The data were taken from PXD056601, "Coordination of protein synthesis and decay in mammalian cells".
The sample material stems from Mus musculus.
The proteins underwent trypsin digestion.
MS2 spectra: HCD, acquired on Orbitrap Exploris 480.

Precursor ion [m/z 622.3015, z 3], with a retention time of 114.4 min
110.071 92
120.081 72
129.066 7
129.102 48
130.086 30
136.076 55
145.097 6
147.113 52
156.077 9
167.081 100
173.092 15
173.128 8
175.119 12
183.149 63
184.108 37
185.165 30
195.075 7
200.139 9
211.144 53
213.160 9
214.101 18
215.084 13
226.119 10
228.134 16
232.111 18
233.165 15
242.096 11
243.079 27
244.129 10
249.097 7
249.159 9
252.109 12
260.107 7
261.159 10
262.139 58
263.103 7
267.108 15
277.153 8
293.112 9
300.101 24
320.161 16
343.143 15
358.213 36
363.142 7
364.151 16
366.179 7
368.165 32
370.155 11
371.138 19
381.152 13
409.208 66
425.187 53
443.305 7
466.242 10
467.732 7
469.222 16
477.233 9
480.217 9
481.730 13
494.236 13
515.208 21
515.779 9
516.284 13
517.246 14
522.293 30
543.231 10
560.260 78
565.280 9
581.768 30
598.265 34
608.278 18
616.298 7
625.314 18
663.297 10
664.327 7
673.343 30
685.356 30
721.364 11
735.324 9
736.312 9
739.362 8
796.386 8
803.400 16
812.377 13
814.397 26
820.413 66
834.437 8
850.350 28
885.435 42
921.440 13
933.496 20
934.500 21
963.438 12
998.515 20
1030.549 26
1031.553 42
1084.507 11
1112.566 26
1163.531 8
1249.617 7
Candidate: QMGAVEHNLAEYLFDK - secure, 99%
PTMs: none; Chemical formula: C83H125N21O26S; Error: +0.1 ppm; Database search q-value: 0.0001
Fragment matches: H immonium at 110.071; F immonium at 120.081; int GA at 129.066; y(1)-H2O at 129.102; y(1)-NH3 at 130.086; Y immonium at 136.076; y(1) at 147.113; int NL-CO at 200.139; int NL at 228.134; a(2) at 232.111; int LF-CO at 233.165; b(2)-H2O at 242.096; b(2)-NH3 at 243.079; y(2)-H2O at 244.129; int EH-H2O at 249.097; int YL-CO at 249.159; int HN at 252.109; b(2) at 260.107; int LF at 261.159; y(2) at 262.139; int FD at 263.103; int EH at 267.108; int YL at 277.153; int EY at 293.112; b(3)-NH3 at 300.101; int EHN-H2O at 363.142; int AEY at 364.151; int VEH at 366.179; b(7)-H2O++ at 368.165; b(4)-H2O at 370.155; b(4)-NH3 at 371.138; int EHN at 381.152; y(3) at 409.208; b(8)-H2O++ at 425.187; b(5)-H2O at 469.222; int LAEY at 477.233; int VEHN at 480.217; b(9)-H2O++ at 481.730; int EHNL at 494.236; b(10)-H2O++ at 517.246; y(4) at 522.293; b(11)-H2O++ at 581.768; b(6)-H2O at 598.265; parent-H2O+++ at 616.298; y(10)++ at 625.314; b(12)-H2O++ at 663.297; y(5) at 685.356; b(7)-H2O at 735.324; b(7)-NH3 at 736.312; y(12)++ at 739.362; y(6)-H2O at 796.386; y(14)++ at 803.400; y(6) at 814.397; b(8)-NH3 at 850.350; y(7) at 885.435; b(9)-NH3 at 963.438; y(8) at 998.515; y(9) at 1112.566; y(10) at 1249.617
Apparently also in the isolation window: VIPLFLPQC[Carbamidomethyl]R/2 at m/z 621.86, with y(1) at 175.119; b(2) at 213.160; y(4) at 560.260; y(5) at 673.343; y(6) at 820.413; y(7) at 933.496; y(8) at 1030.549